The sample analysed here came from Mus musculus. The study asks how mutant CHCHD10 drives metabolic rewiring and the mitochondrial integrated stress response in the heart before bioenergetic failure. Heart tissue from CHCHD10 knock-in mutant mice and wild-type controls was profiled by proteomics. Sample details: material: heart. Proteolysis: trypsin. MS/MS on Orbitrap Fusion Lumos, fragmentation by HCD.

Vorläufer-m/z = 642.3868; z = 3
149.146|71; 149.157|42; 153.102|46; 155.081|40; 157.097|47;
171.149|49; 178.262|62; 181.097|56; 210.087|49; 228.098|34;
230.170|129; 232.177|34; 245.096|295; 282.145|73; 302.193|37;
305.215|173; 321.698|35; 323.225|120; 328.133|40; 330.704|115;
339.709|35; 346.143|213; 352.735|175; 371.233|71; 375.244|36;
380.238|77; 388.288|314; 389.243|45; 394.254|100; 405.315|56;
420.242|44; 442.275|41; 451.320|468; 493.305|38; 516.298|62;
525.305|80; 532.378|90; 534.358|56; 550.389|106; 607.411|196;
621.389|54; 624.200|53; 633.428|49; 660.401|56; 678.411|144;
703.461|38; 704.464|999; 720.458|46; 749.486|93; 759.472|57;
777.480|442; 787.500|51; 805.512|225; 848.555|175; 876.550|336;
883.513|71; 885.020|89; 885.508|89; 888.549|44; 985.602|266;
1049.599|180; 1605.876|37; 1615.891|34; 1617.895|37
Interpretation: VGSTK(tmtpro)VPM(ox)TPGVK(tmtpro) [highly likely]; alternatively VGSTK(tmtpro)VP(ox)MTPGVK(tmtpro) [less likely]
Chemical formula: C73[13C]14H151N17[15N]4O24S
Calculated monoisotopic mass: 1924.1313 Da
Precursor error: +3.8 ppm
Share of listed intensity explained: 73%
Organism: Mus musculus
Measured neutral mass: 1924.139 Da
Residues whose order the peaks leave open: V1-G2, S3-K5, P7-M8
Peak identities for the first candidate: int PG 155.081 | b2 157.097 | int PM(ox) 245.096 | tag ion 305.215 | int PM(ox)T-18 328.133 | int PM(ox)T 346.143 | y4^2 352.735 | b5-18^2 380.238 | b5^2 389.243 | y5-18^2 394.254 | y1 451.320 | y7-64^2 493.305 | y7-18^2 516.298 | y7^2 525.305 | y2-18 532.378 | int TK(tmtpro) 534.358 | y2 550.389 | y3 607.411 | int STK(tmtpro) 621.389 | int TK(tmtpro)V 633.428 | int GSTK(tmtpro) 678.411 | y4 704.464 | int STK(tmtpro)V 720.458 | a5 749.486 | b5-18 759.472 | b5 777.480 | y5-18 787.500 | y5 805.512 | a6 848.555 | b6 876.550 | y6-64 888.549 | y7-64 985.602 | y7 1049.599